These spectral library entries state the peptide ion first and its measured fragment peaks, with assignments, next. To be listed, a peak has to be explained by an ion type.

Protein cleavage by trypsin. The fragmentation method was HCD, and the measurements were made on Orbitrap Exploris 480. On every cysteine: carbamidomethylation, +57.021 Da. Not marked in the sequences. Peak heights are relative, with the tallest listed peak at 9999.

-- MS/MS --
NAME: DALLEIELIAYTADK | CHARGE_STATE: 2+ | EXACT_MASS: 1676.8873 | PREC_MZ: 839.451
m/z|Int.|label
300.156|9999|b3
668.325|5161|y6
187.071|4550|b2
1023.537|3974|y9
1265.663|3901|y11
1136.621|3796|y10
434.225|3557|y4
597.287|3423|y5
243.134|3191|internal LE
129.102|2780|y1-H2O
781.409|2741|y7
894.494|2663|y8
542.282|2507|b5
356.218|2254|internal LLE
413.239|2237|b4
136.076|2196|Y immonium
215.139|1913|internal LE-CO
199.181|1749|internal LL-CO
333.177|1528|y3
227.176|1407|internal LL
485.262|1329|internal LEIE
262.141|1319|y2
147.113|1315|y1
159.076|1252|a2
1378.748|1228|y12
427.255|1164|internal ALLE
784.406|1051|b7
272.161|942|a3
185.129|882|internal AL
514.288|793|a5
372.175|779|internal EIE
130.086|736|y1-NH3
1247.654|718|y11-H2O
1005.522|605|y9-H2O
157.134|575|internal AL-CO
235.108|544|internal AY
524.272|544|b5-H2O
655.361|539|b6
Chance of being right: 99%

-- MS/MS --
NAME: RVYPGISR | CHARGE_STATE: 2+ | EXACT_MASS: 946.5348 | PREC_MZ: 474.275
m/z|Int.|label
175.119|9999|y1
245.125|2698|y2-NH3
136.076|2290|Y immonium
465.763|2151|precursor-NH3++
158.092|1563|y1-NH3
112.087|1475|R-NH3 immonium
157.108|880|y1-H2O
791.443|865|y7
573.313|776|b5
529.310|728|y5
658.401|595|a6
692.374|537|y6
686.397|527|b6
556.282|527|b5-NH3
Chance of being right: 99%

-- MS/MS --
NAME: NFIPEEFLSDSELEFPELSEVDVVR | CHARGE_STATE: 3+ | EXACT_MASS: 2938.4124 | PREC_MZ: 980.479
m/z|Int.|label
1142.603|9999|y10
375.202|3684|b3
120.081|3542|F immonium
262.119|3520|b2
234.124|3410|a2
803.425|3254|y7
916.508|2364|y8
227.103|2326|internal PE
571.806|2228|y10++
1289.673|2193|y11
356.145|1387|internal PEE
1045.552|1373|y9
503.213|1159|internal PEEF
373.256|1110|y3
587.351|986|y5
1418.714|974|y12
616.298|959|internal PEEFL
716.393|958|y6
199.108|923|internal PE-CO
175.119|898|y1
488.283|735|y4
645.342|704|y11++
340.187|663|internal IPE
243.134|551|internal EL
877.406|448|b7
357.192|422|b3-H2O
274.188|422|y2
703.331|392|internal PEEFLS
990.493|372|b8
1531.799|337|y13
1408.626|313|b12
374.172|290|internal EFP
1390.620|267|b12-H2O
358.175|246|b3-NH3
1027.543|233|y9-H2O
215.139|232|internal EL-CO
1124.596|231|y10-H2O
245.128|224|internal FP
217.082|219|internal SE
730.336|209|b6
Chance of being right: 99%